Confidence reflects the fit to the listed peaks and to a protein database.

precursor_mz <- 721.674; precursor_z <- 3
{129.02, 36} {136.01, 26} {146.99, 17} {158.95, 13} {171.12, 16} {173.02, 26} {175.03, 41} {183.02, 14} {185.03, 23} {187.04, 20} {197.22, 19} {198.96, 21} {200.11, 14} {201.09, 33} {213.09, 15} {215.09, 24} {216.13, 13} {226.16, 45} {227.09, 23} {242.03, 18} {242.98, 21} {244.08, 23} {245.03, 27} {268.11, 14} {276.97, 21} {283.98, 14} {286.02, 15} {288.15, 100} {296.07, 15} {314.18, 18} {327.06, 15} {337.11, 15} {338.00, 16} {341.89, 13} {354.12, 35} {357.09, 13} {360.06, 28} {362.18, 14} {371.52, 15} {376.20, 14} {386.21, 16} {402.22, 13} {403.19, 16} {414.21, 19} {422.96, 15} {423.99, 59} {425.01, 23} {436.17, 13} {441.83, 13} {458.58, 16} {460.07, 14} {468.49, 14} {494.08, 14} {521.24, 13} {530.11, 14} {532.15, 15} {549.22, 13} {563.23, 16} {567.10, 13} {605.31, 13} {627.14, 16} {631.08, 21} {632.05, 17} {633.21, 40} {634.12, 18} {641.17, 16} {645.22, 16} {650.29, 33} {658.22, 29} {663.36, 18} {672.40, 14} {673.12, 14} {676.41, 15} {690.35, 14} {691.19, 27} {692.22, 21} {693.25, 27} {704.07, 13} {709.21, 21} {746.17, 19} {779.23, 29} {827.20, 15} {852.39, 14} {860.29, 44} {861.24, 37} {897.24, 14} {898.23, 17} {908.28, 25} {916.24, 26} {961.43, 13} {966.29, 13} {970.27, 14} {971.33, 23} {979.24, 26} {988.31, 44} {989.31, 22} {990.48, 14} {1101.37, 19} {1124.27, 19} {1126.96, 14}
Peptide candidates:
1. M[+15.9949]EM[+15.9949]PSTPQQLQNLTEDIR [99%]
Mods: oxidation on M1 and oxidation on M3
Chemical formula: C88H147N25O34S2
Bond coverage: 9 of 17
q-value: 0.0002
Protein match: Laminin subunit beta-1 (LAMB1, P07942)
Residues: 1531-1548
Explained peaks:
175.03 y1+
276.97 b2+
288.15 y2+
403.19 y3+
423.99 b3+
425.01 b3+ isotope
532.15 y4+
633.21 y5+
634.12 y5+ isotope
709.21 b6+ or b12++
860.29 y7+
916.24 b8-H2O+
971.33 y8-NH3+
988.31 y8+
989.31 y8+ isotope

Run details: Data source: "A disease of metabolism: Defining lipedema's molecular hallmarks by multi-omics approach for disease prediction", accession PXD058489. Organism: Homo sapiens. Recorded for this sample: run type: fraction series; material: subcutaneous adipose tissue; fraction: gel slice 1. Proteolytic enzyme: trypsin. Spectrometer: Orbitrap Fusion Lumos. Low-resolution MS/MS; allow 0.5 m/z on fragment masses.